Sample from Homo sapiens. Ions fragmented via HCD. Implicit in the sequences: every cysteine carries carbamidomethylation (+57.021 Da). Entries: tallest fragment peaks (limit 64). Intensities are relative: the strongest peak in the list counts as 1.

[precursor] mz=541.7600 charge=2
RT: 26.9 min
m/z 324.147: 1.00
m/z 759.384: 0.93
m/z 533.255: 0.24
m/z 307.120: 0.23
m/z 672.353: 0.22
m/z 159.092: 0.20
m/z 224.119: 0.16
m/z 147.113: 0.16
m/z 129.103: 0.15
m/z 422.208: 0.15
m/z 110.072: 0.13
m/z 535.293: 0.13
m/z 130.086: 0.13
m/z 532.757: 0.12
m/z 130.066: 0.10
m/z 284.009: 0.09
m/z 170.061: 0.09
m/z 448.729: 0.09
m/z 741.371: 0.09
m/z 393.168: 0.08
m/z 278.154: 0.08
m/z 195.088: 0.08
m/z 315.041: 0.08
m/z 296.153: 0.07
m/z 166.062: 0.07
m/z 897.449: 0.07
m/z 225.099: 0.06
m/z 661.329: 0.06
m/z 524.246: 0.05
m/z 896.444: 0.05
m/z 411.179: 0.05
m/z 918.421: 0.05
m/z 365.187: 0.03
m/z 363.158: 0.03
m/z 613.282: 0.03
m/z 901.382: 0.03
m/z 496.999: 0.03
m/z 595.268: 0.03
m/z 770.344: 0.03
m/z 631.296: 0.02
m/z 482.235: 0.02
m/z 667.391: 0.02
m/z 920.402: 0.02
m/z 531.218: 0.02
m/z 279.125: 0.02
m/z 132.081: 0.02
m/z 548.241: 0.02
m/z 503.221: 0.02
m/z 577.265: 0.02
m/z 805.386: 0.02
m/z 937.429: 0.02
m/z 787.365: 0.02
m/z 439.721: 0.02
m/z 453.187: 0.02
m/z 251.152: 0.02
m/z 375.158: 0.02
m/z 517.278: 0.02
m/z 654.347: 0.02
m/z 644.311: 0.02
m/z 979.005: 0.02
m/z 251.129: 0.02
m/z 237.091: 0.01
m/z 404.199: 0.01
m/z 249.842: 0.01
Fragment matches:
147.11  y1 +K
278.15  y2 +M
365.19  y3 +S
422.21  y4 +G
535.29  y5 +L
672.35  y6 +H
759.38  y7 +S
896.44  y8 +H
448.73  y8²⁺
324.15  b2 +WH
411.18  b3 +S
548.24  b4 +H
661.33  b5 +L
129.10  y1-H2O
130.09  y1-NH3
404.20  y4-H2O
517.28  y5-H2O
654.35  y6-H2O
741.37  y7-H2O
439.72  y8-H2O²⁺
393.17  b3-H2O
787.37  b7-H2O
296.15  a2
532.76  parent-H2O²⁺
533.26  parent-NH3²⁺
225.10  int. HS
251.15  int. HL
110.07  imm(H)
159.09  imm(W)
Shortlist:
1. WHSHLGSMK - fairly high, 90%
Explained intensity: 73% | Taxon: Homo sapiens | Residues whose order the peaks leave open: none